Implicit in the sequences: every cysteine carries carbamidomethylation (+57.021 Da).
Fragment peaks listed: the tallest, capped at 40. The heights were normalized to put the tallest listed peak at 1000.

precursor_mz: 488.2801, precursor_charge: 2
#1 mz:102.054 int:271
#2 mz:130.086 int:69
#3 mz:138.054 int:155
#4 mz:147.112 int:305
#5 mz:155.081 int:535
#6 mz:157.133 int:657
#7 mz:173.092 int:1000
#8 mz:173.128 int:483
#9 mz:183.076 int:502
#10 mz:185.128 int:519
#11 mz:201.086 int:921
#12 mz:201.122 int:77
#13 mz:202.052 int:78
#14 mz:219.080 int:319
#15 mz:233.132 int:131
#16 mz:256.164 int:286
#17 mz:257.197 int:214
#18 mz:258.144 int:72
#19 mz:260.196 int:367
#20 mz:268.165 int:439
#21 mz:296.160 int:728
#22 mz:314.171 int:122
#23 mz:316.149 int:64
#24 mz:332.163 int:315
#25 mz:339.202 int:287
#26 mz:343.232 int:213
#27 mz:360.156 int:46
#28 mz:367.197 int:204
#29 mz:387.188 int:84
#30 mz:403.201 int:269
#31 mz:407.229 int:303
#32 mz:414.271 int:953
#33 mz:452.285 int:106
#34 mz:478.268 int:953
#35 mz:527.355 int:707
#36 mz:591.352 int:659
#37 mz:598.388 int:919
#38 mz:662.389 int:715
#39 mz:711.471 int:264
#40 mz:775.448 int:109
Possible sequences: {"EALAIAM[+15.9949]IK": "very high"}
PTMs: oxidation on M7
Theoretical neutral mass: 974.5471 Da
Cleavages seen: 7 of 8
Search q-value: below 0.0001
Precursor neutral mass: 974.546 Da
Order not shown by the fragments: E1-A2
Peak assignments: y1 = 147.112; y2 = 260.196; y3 = 407.229; y4 = 478.268; y5 = 591.352; y6 = 662.389; b2 = 201.086; b3 = 314.171; y1-NH3 = 130.086; y3-CH4SO = 343.232; y4-CH4SO = 414.271; y5-CH4SO = 527.355; y6-CH4SO = 598.388; y7-CH4SO = 711.471; b2-H2O = 183.076; b3-H2O = 296.160; b4-H2O = 367.197; a1 = 102.054; a2 = 173.092; int AL-CO = 157.133; int AL = 185.128; int AM[+15.9949] = 219.080; int ALA = 256.164; int IAM[+15.9949] = 332.163; int AIAM[+15.9949] = 403.201

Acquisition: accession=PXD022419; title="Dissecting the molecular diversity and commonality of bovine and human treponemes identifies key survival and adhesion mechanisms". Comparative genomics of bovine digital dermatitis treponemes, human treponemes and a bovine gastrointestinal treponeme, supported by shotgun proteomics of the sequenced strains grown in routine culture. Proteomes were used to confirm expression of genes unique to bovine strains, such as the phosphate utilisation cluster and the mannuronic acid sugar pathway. The sample: material: cell pellet. Digestion protease: trypsin. Mass spectrometer used: Q Exactive.